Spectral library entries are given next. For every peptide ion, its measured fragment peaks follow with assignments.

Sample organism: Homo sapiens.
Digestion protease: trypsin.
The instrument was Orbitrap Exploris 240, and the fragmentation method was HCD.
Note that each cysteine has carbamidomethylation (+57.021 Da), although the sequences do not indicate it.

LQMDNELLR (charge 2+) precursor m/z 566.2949
131.118 43
167.081 4
175.119 15 y1
175.137 1
178.053 2
184.108 2
197.128 2
208.097 8
214.156 3 a2
215.085 2
225.123 15 b2-NH3
230.076 1 DN internal
232.111 1
242.150 30 b2
243.079 1
244.092 2 NE internal
271.175 2 y2-NH3
288.202 7 y2
357.178 2 NEL internal
358.108 1
359.119 2 DNE internal
401.287 9 y3
490.162 3 MDNE internal
500.748 17 y8-H2O^2+
512.321 2 y4-H2O
530.328 6 y4
548.778 2
601.191 3
603.243 2
627.340 2 y5-NH3
644.372 24 y5
742.370 3 y6-NH3
759.400 27 y6
873.415 2 y7-NH3
890.439 100 y7
1001.471 18 y8-NH3
1018.498 8 y8
P(correct): 0.99

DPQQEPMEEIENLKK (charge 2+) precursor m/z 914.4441
175.119 5
185.092 12 a2
213.087 8 b2
226.119 12 PQ internal
240.099 12
257.125 10 QQ internal
275.208 7 y2
323.135 11 b3-H2O
341.146 13 b3
354.178 8 PQQ internal
358.172 10
386.165 7 QQE internal
452.179 5 b4-NH3
469.205 26 b4
483.222 10 PQQE internal
487.192 6
502.332 12 y4
581.222 5 b5-NH3
598.245 33 b5
615.822 6 y10^2+
631.380 7 y5
729.313 6 PMEEIE internal
744.464 9 y6
799.386 6 y13-H2O^2+
800.377 6
839.410 7
843.358 6
856.928 8 y14^2+
857.433 10 y14^2+ isotope
873.488 8
956.436 9
1002.543 9 y8
1213.609 10 y10-NH3
1230.639 100 y10
1341.658 9 y11-H2O
1359.682 24 y11
1470.719 14 y12-NH3
1471.692 9
1487.752 5 y12
1488.742 8
P(correct): 0.99